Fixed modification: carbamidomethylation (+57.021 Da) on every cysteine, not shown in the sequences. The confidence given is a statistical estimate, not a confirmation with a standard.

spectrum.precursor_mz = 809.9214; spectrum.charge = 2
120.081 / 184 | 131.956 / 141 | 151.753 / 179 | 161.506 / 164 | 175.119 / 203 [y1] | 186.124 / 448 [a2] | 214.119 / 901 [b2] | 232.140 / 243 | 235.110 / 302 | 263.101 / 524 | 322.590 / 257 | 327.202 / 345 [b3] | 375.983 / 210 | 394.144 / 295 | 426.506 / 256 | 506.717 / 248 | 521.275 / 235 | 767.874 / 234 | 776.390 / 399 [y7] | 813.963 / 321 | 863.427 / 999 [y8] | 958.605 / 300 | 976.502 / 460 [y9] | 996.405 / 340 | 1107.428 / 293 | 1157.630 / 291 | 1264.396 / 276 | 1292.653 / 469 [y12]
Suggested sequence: NVLSTQLSDASQSLR
Conf.: 90%
Mods: none; Matched intensity: 44%; From protein: Golgb1 protein (Golgb1, B2RWW2); Location: 3042-3056; Taxon: Mus musculus

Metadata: The specimen is from Mus musculus. The sample: strain: EMT6; tumor type: breast cancer; extract: membrane-enriched fraction. The protease here was trypsin. The mass spectrometer used was Q Exactive, with HCD as the fragmentation method.